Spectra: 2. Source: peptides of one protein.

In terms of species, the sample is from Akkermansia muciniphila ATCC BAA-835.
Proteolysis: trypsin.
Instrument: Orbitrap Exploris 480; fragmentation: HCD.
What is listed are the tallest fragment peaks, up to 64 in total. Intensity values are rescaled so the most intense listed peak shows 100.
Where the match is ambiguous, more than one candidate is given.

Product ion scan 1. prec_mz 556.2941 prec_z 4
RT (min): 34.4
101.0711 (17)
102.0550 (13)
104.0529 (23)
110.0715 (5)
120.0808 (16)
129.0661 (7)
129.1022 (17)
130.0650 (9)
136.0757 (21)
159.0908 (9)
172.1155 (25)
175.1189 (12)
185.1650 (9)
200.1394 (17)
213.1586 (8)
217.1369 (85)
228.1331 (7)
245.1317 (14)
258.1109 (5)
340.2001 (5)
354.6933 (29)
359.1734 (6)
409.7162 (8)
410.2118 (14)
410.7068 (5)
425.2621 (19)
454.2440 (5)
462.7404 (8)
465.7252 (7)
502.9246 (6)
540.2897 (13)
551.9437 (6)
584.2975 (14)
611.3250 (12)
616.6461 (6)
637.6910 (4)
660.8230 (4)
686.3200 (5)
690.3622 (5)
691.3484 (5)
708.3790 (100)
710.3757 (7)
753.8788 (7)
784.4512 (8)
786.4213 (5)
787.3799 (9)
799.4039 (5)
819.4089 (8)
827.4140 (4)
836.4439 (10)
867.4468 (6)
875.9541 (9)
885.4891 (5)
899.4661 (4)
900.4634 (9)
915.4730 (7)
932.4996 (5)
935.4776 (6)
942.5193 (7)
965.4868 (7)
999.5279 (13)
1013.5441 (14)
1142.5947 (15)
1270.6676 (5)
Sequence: MINITRLWTGAEQPADHLR (prob. 0.99)
Annotation:
101.07	immonium Q
102.06	immonium E
104.05	immonium M
110.07	immonium H
129.07	internal-GA
159.09	immonium W
175.12	y1
200.14	internal-IN-CO
217.14	a2
228.13	internal-IN
245.13	b2
258.11	internal-EQ
354.69	y6²⁺
359.17	b3
409.72	y7-H2O²⁺
410.21	y7-NH3²⁺
425.26	y3
454.24	b4-H2O
540.29	y4
584.30	y15³⁺
611.33	y5
690.36	y6-H2O
691.35	y6-NH3
708.38	y6
819.41	y7-NH3
836.44	y7
867.45	y15-NH3²⁺
875.95	y15²⁺
932.50	y16²⁺
965.49	y8

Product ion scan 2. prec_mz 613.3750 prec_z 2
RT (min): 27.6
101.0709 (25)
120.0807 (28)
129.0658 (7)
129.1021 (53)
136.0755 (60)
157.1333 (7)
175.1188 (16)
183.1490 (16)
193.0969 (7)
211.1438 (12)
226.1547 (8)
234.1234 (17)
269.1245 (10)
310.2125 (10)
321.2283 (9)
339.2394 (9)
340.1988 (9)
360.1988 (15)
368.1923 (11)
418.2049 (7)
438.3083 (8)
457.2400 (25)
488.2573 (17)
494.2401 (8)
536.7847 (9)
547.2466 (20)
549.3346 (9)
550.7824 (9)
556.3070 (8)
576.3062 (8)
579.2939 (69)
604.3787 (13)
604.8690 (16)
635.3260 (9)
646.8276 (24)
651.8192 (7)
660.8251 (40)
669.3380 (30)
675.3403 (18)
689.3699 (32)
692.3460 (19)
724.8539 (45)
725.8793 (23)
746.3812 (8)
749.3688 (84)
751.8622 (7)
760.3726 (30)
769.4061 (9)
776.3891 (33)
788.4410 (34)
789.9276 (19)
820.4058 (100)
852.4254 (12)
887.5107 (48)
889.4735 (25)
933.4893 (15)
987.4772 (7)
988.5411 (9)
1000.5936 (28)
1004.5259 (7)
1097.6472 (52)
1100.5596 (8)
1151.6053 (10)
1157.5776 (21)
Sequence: KPIVVWNITR (prob. 0.99)
Annotation:
175.12	y1
226.15	b2
310.21	internal-PIV
321.23	b3-H2O
339.24	b3
438.31	b4
689.37	y5
788.44	y6
887.51	y7
1000.59	y8
1097.65	y9
Likely interfering peptide: KIDREEESLGYQAIAGGFQGQR, charge 4, m/z 613.81; its peaks: y3 360.20, y4 488.26, y5 635.33, y6 692.35, y7 749.37, y8 820.41, y9 933.49, b8 987.48, y10 1004.53, b9 1100.56, b10 1157.58

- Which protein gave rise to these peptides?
  Pre-heme d1 synthase (Amuc_0791, B2UQ90).

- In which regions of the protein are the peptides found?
  MINITRLWTGAEQPADHLR (1-19), KPIVVWNITR (46-55).

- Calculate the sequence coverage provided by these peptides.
  Sequence coverage: 29/415 residues, 7%.